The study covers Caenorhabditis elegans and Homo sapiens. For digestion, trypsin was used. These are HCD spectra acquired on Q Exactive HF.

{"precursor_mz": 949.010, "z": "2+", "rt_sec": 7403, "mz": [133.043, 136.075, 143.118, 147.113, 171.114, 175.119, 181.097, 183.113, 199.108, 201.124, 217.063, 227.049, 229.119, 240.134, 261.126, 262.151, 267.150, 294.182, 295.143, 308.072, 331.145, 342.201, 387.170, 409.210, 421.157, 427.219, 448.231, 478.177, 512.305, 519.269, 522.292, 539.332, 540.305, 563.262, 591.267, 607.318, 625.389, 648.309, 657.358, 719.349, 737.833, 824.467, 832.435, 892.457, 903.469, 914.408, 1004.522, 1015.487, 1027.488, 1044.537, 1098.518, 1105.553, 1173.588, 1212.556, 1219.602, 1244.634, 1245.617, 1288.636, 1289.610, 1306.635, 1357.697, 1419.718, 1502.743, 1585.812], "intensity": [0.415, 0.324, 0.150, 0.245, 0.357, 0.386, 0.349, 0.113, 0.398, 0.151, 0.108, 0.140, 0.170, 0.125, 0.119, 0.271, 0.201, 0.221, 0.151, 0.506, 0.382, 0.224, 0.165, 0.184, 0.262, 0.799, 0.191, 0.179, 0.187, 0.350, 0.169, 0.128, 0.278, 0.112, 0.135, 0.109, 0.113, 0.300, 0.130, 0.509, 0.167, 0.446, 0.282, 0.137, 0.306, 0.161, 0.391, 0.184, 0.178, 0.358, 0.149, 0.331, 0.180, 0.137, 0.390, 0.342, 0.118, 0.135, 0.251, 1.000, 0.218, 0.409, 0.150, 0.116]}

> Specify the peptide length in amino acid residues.
Residues: 18.

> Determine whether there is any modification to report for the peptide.
No modification to report.

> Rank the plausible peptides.
PTIDLLAEGYPTSHALAK - 0.99

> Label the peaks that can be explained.
136.075 Imm-Y; 147.113 y1; 171.114 a2; 181.097 b2-18; 199.108 b2; 201.124 y2-17; 294.182 b3-18; 342.201 internal-IDL; 409.210 b4-18; 427.219 b4; 512.305 a5; 522.292 b5-18; 539.332 y5; 540.305 b5; 607.318 internal-PTSHAL; 824.467 y8; 1044.537 y10; 1173.588 y11; 1244.634 y12; 1357.697 y13; 1585.812 y15

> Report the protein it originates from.
Gamma-glutamyltranspeptidase 1 (C53D5.5, Q9N5V4, Caenorhabditis elegans), residues 225 to 242.

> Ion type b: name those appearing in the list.
b2, b4 and b5.